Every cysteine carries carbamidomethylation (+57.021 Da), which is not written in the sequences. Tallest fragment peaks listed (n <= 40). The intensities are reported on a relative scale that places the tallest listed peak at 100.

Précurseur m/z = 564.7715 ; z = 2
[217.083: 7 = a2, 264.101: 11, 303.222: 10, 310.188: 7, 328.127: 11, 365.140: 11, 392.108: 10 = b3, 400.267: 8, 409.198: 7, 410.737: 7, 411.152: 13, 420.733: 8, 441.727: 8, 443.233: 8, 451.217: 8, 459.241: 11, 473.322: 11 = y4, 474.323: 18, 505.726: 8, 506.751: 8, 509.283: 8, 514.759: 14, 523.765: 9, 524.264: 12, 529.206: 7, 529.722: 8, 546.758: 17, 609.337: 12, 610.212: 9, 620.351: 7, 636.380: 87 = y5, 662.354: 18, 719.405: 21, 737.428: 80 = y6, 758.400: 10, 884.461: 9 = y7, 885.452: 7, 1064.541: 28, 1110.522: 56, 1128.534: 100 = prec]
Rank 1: EDM(+15.99)TYAVRK
Reliability: firm, 99%
Mass error: +0.3 ppm; Bond coverage: 4 of 8; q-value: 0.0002; Source protein: Serine/arginine-rich splicing factor 1 (SRSF1, Q0VCY7); Species: Bos taurus; Neutral mass: 1127.528 Da

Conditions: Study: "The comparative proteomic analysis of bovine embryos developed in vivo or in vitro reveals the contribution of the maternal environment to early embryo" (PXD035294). Sampled organism(s): Bos taurus. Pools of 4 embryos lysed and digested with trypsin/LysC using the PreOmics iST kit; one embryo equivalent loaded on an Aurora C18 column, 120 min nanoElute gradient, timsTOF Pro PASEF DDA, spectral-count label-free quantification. The sample: material: pool of 4 embryos; time: blastocyst. The peptides result from digestion with trypsin. Recorded on timsTOF.